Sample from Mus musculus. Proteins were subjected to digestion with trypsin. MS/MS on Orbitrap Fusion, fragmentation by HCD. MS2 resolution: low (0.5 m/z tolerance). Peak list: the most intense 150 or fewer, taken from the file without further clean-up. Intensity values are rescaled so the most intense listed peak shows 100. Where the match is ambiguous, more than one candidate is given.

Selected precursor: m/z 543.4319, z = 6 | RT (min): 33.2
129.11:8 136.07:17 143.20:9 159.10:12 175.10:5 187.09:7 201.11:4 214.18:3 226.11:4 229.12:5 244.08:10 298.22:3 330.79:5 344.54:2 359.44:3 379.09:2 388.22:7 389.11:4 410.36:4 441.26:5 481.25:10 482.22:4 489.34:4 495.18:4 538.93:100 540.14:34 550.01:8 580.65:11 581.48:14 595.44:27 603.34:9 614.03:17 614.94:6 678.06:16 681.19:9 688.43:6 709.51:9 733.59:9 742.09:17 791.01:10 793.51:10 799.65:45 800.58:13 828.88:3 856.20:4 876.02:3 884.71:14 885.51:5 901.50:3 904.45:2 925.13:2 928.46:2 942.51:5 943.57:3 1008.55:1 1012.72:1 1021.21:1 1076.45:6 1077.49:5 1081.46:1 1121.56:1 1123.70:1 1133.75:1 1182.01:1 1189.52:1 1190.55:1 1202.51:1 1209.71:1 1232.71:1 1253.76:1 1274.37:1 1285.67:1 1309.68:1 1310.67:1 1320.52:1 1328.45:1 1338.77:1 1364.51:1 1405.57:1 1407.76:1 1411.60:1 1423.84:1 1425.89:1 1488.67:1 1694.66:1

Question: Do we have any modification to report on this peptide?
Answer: No, nothing to report.

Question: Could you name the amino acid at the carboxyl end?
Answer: Arginine [R].

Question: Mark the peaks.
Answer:
  441.26 y3 +HER
  359.44 y5^2 +YI
  942.51 y7 +PQ
  550.01 y8^2 +R
  678.06 y10^2 +QQ
  742.09 y11^2 +Q
  799.65 y12^2 +D
  856.20 y13^2 +L
  884.71 y14^2 +G
  388.22 b4
  688.43 b6 +YH
  481.25 b9^2 +SAD
  1076.45 b10 +D
  538.93 b10^2
  595.44 b11^2 +I
  709.51 b13^2 +LD
  1488.67 b14 +A
  214.18 b3-H2O
  614.03 y9^2 or y15^3
  136.07 imm(Y)
  943.57 y7 iso1
  1077.49 b10 iso1

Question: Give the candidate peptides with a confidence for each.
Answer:
1) SSGRYHSADDILDAGLDQQQRPQYIHER [0.99]

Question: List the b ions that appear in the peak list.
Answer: b4, b6, b9, b10, b11, b13 and b14.